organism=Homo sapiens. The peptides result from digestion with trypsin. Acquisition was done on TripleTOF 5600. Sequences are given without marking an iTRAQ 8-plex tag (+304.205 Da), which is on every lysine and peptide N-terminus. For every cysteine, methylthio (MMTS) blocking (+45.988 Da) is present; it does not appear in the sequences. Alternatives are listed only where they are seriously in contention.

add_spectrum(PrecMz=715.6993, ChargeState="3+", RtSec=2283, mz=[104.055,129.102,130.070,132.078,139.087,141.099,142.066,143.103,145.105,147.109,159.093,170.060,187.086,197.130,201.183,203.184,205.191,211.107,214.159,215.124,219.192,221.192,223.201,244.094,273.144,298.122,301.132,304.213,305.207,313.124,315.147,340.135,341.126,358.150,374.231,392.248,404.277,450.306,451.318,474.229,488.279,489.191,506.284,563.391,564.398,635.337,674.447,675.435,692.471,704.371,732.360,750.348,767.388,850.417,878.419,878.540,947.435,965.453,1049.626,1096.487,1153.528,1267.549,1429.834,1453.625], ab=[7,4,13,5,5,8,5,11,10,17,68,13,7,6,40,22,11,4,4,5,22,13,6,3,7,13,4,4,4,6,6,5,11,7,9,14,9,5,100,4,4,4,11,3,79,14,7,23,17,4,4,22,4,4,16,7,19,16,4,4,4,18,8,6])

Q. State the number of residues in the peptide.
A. 13 residues long.

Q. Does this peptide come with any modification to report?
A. The answer is no.

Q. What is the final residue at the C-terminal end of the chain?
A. K (lysine).

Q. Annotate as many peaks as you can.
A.
451.318: y1
564.398: y2
159.093: imm W
675.435: y3-NH3
750.348: b4
947.435: b6-H2O
1267.549: b9
692.471: y3
965.453: b6
878.419: b5
635.337: b3
392.248: b1
506.284: b2
674.447: y3-H2O
104.055: imm M
878.540: y4
358.150: int(GNW)
1453.625: b10
315.147: int(WQ)
489.191: int(MGNW)
1153.528: b8
301.132: int(NW)
1096.487: b7
732.360: b4-H2O
850.417: a5
488.279: b2-H2O
244.094: int(NE)

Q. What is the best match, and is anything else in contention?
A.
1. SNEDQSMGNWQIK - secure

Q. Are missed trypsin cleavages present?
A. It has none.

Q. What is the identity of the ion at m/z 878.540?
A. The m/z 878.540 peak is y4, meaning the last 4 residues (WQIK), charge 1+.

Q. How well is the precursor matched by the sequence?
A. The deviation from the calculated m/z of 715.7000 is -1.0 ppm.

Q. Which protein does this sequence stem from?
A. Prelamin-A/C (LMNA, P02545), residues 458 to 470.